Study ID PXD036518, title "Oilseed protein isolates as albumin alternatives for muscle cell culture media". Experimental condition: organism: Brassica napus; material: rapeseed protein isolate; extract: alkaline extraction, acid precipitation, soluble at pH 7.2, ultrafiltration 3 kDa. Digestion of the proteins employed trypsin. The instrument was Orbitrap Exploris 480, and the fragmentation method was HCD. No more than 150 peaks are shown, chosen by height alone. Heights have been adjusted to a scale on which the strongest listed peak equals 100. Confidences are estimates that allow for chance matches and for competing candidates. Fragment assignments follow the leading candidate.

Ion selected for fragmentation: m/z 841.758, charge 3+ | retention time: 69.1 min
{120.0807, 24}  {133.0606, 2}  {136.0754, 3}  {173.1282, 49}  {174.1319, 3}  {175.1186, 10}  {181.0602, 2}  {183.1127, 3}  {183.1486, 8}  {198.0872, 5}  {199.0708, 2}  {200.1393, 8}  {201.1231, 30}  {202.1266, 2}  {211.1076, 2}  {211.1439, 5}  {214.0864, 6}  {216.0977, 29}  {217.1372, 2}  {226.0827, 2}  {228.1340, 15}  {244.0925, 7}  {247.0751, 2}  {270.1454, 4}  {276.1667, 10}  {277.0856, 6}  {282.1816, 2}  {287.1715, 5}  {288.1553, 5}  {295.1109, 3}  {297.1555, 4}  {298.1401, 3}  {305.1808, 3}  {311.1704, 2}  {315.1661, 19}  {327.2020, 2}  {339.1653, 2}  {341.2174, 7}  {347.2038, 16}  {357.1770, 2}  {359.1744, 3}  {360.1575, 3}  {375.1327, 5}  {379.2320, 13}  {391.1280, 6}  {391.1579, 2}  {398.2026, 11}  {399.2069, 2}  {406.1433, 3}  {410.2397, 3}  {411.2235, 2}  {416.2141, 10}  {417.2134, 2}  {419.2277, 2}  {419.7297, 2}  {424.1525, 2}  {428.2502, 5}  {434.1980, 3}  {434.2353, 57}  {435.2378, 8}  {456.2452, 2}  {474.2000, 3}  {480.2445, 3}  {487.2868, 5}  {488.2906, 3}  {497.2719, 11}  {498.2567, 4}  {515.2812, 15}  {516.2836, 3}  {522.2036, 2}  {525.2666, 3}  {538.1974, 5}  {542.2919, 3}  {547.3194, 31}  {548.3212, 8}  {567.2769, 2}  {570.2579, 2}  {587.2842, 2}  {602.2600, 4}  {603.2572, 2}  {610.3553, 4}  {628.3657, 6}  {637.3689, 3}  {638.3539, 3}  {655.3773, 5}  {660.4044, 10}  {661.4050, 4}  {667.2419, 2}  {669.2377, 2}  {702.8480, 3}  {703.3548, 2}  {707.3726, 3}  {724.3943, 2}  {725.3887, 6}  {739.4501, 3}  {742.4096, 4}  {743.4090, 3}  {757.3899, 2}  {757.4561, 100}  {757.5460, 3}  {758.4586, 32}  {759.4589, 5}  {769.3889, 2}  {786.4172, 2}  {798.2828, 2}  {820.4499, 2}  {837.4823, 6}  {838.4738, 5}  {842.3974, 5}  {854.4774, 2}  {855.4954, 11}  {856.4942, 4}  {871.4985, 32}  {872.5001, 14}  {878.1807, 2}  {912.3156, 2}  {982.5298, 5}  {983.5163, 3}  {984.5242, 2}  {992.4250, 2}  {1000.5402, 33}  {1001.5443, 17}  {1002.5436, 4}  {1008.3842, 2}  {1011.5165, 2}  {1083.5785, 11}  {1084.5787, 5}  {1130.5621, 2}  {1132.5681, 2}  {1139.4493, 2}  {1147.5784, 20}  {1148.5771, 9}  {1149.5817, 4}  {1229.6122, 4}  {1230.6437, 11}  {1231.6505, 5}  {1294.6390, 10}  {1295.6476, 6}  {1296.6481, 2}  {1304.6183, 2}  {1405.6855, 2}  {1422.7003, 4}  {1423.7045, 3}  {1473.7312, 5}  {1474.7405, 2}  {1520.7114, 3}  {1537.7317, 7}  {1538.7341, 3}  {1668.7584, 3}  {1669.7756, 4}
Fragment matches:
757.46 y7
434.24 y4
173.13 a2
1000.54 y9
871.50 y8
758.46 y7 13C
547.32 y5
201.12 b2
216.10 SQ internal
120.08 F immonium
1147.58 y10
315.17 SQV internal
1001.54 y9 13C
347.20 y3
228.13 QV internal
515.28 b5
872.50 y8 13C
379.23 y7^2
1083.58 y10-CH4SO
398.20 b4-H2O
497.27 b5-H2O
1230.64 y11-CH4SO
855.50 b8
416.21 b4
175.12 y1
276.17 y2
660.40 y6
1294.64 y11
1148.58 y10 13C
435.24 y4 13C
200.14 QV-CO internal
183.15 PL-CO internal
548.32 y5 13C
1537.73 y13
244.09 DQ internal
341.22 QVL internal
277.09 M[+15.9949]E internal
725.39 b7-NH3
1295.65 y11 13C
628.37 b6
837.48 b8-H2O
391.13 M[+15.9949]EN internal
428.25 ISQV internal
487.29 a5
538.20 DQFM[+15.9949] internal
838.47 b8-NH3
211.14 PL internal
375.13 MDQ internal
982.53 y9-H2O
759.46 y7 13C2
288.16 b3
1084.58 y10-CH4SO 13C
1473.73 y13-CH4SO
198.09 SQ-H2O internal
1231.65 y11-CH4SO 13C
1002.54 y9 13C2
1229.61 b11
856.49 b8 13C
742.41 b7
610.36 b6-H2O
498.26 b5-NH3
270.15 b3-H2O
1149.58 y10 13C2
297.16 SQV-H2O internal
1422.70 y12
1669.78 y14 13C
661.41 y6 13C
474.20 NLMD internal
1538.73 y13 13C
295.11 FM[+15.9949] internal
983.52 y9-NH3
174.13 a2 13C
1668.76 y14
743.41 b7 13C
406.14 FM[+15.9949]E-H2O internal
739.45 y7-H2O
702.85 y12-H2O^2
1520.71 y13-NH3
1423.70 y12 13C
359.17 NLM internal
488.29 a5 13C
183.11 b2-H2O
360.16 LMD internal
516.28 b5 13C
1405.69 y12-NH3
1296.65 y11 13C2
327.20 VLN internal
391.16 DQF internal
1474.74 y13-CH4SO 13C
417.21 b4 13C
984.52 y9-NH3 13C
399.21 b4-H2O 13C
202.13 b2 13C
854.48 y8-NH3
703.35 y12-H2O^2 13C
424.15 FM[+15.9949]E internal
522.20 MDQF internal
724.39 b7-H2O
247.08 MD internal
Likeliest peptide: SISQVLNLMDQFM[+15.9949]ENPLLSATR (confidence 99%)
Modifications: oxidation on M13; Elemental formula: C108H179N29O36S2; Calculated mass: 2522.2509 Da; Backbone bonds with an ion: 20 of 21; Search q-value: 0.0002; From protein: (rape) hypothetical protein (DARMORV10_A01P16470.1, A0A816XR37); Observed mass: 2522.252 Da